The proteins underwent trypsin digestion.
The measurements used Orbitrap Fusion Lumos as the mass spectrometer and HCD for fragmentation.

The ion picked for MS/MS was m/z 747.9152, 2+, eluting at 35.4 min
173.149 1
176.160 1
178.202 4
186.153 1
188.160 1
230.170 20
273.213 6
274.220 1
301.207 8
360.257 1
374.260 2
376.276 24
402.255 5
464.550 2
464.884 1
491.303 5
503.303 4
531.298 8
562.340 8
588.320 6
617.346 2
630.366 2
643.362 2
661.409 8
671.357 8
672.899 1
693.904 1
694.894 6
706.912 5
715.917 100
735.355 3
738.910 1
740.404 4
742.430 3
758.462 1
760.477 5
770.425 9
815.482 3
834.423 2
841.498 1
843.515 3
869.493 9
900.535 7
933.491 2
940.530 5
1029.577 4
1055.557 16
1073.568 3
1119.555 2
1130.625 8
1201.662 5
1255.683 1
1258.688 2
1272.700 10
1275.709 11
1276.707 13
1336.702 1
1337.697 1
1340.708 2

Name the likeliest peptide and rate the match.
[TMT6plex]-ATEGM[Oxidation]VVADK[TMT6plex], probability 99%

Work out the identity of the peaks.
mz,ion
376.276,y1
491.303,y2
562.340,y3
661.409,y4
760.477,y5
301.207,b1
402.255,b2
531.298,b3
588.320,b4
735.355,b5
834.423,b6
933.491,b7
1119.555,b9
843.515,y6-CH4SO
900.535,y7-CH4SO
1029.577,y8-CH4SO
1130.625,y9-CH4SO
671.357,b5-CH4SO
770.425,b6-CH4SO
869.493,b7-CH4SO
940.530,b8-CH4SO
1055.557,b9-CH4SO
273.213,a1
374.260,a2
503.303,a3
715.917,p-CH4SO^2
738.910,p-H2O^2
230.170,whole tag

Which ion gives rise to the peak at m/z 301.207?
The signal at m/z 301.207 is annotated b1: the first residue (A), charge 1+.

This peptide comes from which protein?
Proteasome subunit beta type-7 (Psmb7, P70195), residues 63 to 72.

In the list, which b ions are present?
b1, b2, b3, b4, b5, b6, b7 and b9.